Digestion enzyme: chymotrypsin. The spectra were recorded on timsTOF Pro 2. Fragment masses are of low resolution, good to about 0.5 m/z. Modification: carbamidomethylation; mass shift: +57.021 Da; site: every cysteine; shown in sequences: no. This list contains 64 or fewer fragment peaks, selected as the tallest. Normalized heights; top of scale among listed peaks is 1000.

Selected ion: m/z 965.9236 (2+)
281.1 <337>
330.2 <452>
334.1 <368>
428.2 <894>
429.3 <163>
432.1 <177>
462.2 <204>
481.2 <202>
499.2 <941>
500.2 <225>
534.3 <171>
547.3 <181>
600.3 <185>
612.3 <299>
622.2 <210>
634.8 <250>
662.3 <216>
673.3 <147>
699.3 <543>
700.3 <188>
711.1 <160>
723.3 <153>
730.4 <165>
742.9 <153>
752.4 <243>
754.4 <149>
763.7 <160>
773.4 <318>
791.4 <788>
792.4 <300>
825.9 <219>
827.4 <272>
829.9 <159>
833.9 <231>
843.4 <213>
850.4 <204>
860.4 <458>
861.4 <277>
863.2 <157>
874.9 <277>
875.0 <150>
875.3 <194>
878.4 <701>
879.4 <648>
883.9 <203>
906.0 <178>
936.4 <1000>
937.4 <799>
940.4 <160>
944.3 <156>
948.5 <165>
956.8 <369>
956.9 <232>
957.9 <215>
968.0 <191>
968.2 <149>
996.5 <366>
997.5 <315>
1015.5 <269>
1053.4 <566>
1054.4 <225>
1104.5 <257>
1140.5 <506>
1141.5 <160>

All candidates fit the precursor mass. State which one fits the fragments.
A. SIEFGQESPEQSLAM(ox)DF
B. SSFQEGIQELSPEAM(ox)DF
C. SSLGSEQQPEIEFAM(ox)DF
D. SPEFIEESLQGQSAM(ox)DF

Answer: A
For the b and y ions, the match counts are 15 for A, 4 for B, 4 for C and 3 for D.

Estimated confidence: 99%
Assignments: y2 = 281.1; b3 = 330.2; y3 = 428.2; y3 isotope = 429.3; y4-H2O = 481.2; y4 = 499.2; y4 isotope = 500.2; b5 = 534.3; y5 = 612.3; b6 = 662.3; y6 = 699.3; y6 isotope = 700.3; b7-H2O = 773.4; b7 = 791.4; b7 isotope = 792.4; y7 = 827.4; a8 = 850.4; b8-H2O = 860.4; b8 = 878.4; p-H2O++ = 956.8; y9 = 1053.4; y9 isotope = 1054.4; b10 = 1104.5; y10 = 1140.5; y10 isotope = 1141.5